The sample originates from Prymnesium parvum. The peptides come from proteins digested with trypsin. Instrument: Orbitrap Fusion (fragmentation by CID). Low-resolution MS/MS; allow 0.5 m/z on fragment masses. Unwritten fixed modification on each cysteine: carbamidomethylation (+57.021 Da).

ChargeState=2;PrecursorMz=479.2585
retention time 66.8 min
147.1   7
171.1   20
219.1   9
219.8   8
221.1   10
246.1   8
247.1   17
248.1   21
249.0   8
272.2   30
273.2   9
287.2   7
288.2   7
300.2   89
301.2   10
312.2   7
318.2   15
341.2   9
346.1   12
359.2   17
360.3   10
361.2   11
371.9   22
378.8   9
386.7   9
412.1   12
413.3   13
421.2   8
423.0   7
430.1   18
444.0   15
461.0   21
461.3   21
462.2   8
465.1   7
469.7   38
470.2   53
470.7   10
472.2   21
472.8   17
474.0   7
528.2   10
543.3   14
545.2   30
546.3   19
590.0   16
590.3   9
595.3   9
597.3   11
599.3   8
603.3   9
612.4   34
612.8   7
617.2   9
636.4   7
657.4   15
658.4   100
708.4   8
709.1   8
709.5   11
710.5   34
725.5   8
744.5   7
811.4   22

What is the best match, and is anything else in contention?
IWLDAPSR (confidence 99%)

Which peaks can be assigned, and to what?
272.2 a2
300.2 b2
341.2 y3-H2O
359.2 y3
413.3 b3
430.1 y4
470.2 precursor-H2O 2+
528.2 b4
545.2 y5
599.3 b5
658.4 y6

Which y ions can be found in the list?
y3, y4, y5 and y6.

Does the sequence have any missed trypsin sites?
Count: 0.